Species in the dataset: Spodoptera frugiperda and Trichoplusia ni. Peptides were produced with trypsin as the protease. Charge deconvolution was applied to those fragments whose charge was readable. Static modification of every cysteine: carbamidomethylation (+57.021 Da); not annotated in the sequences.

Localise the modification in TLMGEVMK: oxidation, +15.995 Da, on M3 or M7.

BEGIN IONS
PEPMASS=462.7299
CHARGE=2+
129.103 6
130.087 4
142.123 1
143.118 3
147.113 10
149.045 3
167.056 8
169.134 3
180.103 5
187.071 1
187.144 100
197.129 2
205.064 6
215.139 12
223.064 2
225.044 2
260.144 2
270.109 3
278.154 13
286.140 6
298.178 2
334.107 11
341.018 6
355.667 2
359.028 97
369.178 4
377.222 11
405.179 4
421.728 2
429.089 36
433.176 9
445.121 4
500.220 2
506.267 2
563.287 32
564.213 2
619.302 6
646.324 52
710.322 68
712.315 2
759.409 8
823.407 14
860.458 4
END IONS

The modification resides on M3; written in full, TLM(ox)GEVMK. The observation of y2 at 278.154, y3 at 377.222 and y5 at 563.287 is consistent with M3 and inconsistent with M7.

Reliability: 0.99
Explained peaks: 129.103 y1-H2O, 130.087 y1-NH3, 147.113 y1, 187.071 int GE, 187.144 a2, 197.129 b2-H2O, 205.064 int M(ox)G, 215.139 b2, 260.144 y2-H2O, 278.154 y2, 286.140 int GEV, 298.178 b3-CH4SO, 334.107 int M(ox)GE, 355.667 y6++, 377.222 y3, 433.176 int M(ox)GEV, 506.267 y4, 563.287 y5, 646.324 y6-CH4SO, 710.322 y6, 759.409 y7-CH4SO, 823.407 y7